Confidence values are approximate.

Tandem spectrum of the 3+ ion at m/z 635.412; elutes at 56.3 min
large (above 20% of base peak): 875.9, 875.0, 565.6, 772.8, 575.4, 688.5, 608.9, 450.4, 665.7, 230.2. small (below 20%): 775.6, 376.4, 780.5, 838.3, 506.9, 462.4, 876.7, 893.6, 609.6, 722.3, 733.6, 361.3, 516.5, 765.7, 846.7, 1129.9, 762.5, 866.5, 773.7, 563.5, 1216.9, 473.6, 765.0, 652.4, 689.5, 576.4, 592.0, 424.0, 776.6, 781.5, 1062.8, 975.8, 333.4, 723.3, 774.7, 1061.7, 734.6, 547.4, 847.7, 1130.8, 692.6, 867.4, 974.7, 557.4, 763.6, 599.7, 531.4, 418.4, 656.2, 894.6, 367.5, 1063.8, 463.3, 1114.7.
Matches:
1. (+229.16)-MTLISPSVLK(+229.16)K(+229.16)	very high, 99%
Bonds covered: 9 of 10
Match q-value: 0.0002
Source protein: Lysine-specific demethylase 4C (KDM4C, Q9H3R0)
Residues: 244-254
Organism: Homo sapiens
Stretches of unproven order: P6-S7
Annotation: 333.4: a1, 361.3: b1, 367.5: y2^2, 376.4: y1, 424.0: y3^2, 462.4: b2, 463.3: b2 iso1, 473.6: y4^2, 547.4: a3, 557.4: b3-H2O, 565.6: y6^2, 575.4: b3, 576.4: b3 iso1, 608.9: y7^2, 665.7: y8^2, 688.5: b4, 689.5: b4 iso1, 722.3: y9^2, 733.6: y2, 734.6: y2 iso1, 772.8: y10^2, 775.6: b5, 776.6: b5 iso1, 846.7: y3, 847.7: y3 iso1, 1129.9: y6, 1130.8: y6 iso1, 1216.9: y7

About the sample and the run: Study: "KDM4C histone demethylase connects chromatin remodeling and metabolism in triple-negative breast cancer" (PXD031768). The biological source of the sample is Homo sapiens. Recorded for this sample: extract: KDM4C chromatin immunoprecipitation (RIME). The digestion used trypsin. Acquisition details: instrument LTQ Orbitrap Velos, fragmentation CID. Fragment masses are of low resolution, good to about 0.5 m/z.